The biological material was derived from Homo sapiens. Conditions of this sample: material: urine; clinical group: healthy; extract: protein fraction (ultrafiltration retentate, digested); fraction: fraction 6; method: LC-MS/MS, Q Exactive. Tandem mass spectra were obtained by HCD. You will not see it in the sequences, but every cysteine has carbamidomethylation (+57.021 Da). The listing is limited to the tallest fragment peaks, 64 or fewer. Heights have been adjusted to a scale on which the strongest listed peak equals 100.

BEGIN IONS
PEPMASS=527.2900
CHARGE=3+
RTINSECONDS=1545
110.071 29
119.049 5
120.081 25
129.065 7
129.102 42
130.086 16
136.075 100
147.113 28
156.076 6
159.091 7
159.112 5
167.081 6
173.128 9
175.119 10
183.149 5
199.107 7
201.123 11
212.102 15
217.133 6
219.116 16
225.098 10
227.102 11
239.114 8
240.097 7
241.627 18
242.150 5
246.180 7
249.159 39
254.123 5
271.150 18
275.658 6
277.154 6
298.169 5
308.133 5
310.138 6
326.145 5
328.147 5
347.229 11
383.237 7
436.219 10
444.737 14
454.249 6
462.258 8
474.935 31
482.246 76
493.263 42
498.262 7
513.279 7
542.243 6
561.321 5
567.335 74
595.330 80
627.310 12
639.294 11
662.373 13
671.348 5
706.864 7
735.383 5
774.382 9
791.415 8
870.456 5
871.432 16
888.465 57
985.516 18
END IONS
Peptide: RNPNLPPETVDSLK
Probability: 0.90
PTMs: none
Monoisotopic mass: 1578.8366 Da
Matched intensity: 63%
Bonds covered: 10 of 13
Organism: Homo sapiens
Order taken from the database: R1-N2, P3-N4, S12-L13
Interpreted peaks: 595.330: b5; 482.246: b4; 567.335: a5; 888.465: y8; 493.263: y9^2+; 129.102: y1-18; 147.113: y1; 241.627: b4^2+; 985.516: y9; 271.150: b2; 871.432: y8-17; 130.086: y1-17; 212.102: internal-NP; 444.737: y8^2+; 662.373: y6; 227.102: internal-PE; 201.123: internal-TV; 347.229: y3; 639.294: internal-PPETVD; 436.219: y8-17^2+; 774.382: y7-17; 173.128: internal-TV-28; 462.258: y4; 791.415: y7; 199.107: internal-PE-28; 310.138: internal-PET-18; 454.249: a4; 542.243: internal-PETVD; 254.123: b2-17; 326.145: internal-NPN; 298.169: b5^2+; 561.321: y5; 328.147: internal-PET; 870.456: y8-18